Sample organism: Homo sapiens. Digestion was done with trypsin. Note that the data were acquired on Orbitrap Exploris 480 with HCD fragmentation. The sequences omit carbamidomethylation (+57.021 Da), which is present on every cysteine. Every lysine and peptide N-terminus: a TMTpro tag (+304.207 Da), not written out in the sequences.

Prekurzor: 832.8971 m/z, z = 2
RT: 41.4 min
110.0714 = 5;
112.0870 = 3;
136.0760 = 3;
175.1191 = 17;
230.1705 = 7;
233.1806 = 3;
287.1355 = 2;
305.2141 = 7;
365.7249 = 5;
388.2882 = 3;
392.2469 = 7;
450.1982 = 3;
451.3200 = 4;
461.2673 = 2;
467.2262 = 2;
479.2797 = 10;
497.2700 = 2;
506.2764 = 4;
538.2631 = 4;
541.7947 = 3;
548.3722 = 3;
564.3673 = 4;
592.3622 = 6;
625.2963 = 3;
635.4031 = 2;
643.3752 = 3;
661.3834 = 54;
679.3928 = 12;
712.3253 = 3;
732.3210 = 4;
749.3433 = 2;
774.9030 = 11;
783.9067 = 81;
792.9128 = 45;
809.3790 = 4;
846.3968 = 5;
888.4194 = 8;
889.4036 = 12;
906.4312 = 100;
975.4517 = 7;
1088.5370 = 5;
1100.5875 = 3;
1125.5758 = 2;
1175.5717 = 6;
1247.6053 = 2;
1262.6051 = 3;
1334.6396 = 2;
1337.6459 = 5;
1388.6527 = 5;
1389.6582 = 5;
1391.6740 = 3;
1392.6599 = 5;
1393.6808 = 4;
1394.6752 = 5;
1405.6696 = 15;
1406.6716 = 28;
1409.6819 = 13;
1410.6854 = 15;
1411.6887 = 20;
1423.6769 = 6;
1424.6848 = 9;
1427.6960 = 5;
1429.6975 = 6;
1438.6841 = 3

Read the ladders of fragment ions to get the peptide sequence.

The precursor ion (m/z 832.8971, charge 2+) has a neutral mass of 1663.780 Da.

y series from the C-terminal end, starting value H2O + H+ (19.018):
y1 175.1191: +156.1013 = R
y3 467.2262: +292.1071 = a gap that may be E + Y (this step gives no order)
y4 538.2631: +71.0369 = A
y5 625.2963: +87.0332 = S
y6 712.3253: +87.0290 = S
y7 809.3790: +97.0537 = P
y8 906.4312: +97.0522 = P
Subtracting the last y ion from MH+: 758.36 = a gap of unknown composition

b fragments, read from the N-terminus, starting with one proton (1.007):
b1 392.2469: +391.2396 = S with the terminal +304.21
b2 479.2797: +87.0328 = S
b3 592.3622: +113.0825 = L/I

From b 592.3622, y 906.4312 and the neutral mass: 167.00 = S(+79.97)

Combined: SSLS(ph)PPSSA[292.1071]R. These steps give only the mass of each gap. Any L could be I.

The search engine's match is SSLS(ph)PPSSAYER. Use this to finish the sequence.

Gap 292.1071 -> YE (292.106)
Calculated mass 1663.778 Da; observed 1663.780 Da.

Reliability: 99%
What each peak is:
mz,ion
175.1191,y1
467.2262,y3
538.2631,y4
625.2963,y5
712.3253,y6
809.3790,y7
906.4312,y8
392.2469,b1
479.2797,b2
592.3622,b3
287.1355,y2-NH3
450.1982,y3-NH3
888.4194,y8-H2O
889.4036,y8-NH3
975.4517,y9-H3PO4
1088.5370,y10-H3PO4
1175.5717,y11-H3PO4
461.2673,b2-H2O
661.3834,b4-H3PO4
1100.5875,b9-H3PO4
564.3673,a3
783.9067,precursor-H3PO4²⁺
112.0870,imm R-NH3
136.0760,imm Y
305.2141,intact tag